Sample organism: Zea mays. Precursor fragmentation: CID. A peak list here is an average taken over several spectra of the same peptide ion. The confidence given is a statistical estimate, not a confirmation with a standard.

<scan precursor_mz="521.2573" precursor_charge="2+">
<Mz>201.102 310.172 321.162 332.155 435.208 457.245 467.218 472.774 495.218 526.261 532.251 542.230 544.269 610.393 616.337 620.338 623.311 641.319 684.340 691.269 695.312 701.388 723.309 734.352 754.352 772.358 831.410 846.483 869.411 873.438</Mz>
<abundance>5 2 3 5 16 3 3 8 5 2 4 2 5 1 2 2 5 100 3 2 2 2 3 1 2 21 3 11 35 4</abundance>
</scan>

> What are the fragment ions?
- 310.172: y2
- 321.162: y5++
- 332.155: int. PSF
- 435.208: y7++
- 457.245: y3
- 495.218: int. PSFY
- 526.261: y4-H2O
- 544.269: y4
- 623.311: y5-H2O
- 641.319: y5
- 723.309: int. PMPSFY
- 754.352: y6-H2O
- 772.358: y6
- 869.411: y7

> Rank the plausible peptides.
1. ATPMPSFYK, 0.99

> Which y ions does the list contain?
y2, y3, y4, y5, y6 and y7.

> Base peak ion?
For m/z 641.319, the assignment is y5: the last 5 residues (PSFYK), charge 1+.

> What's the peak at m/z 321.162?
Ion y5++ is the peak at m/z 321.162: the last 5 residues (PSFYK), charge 2+.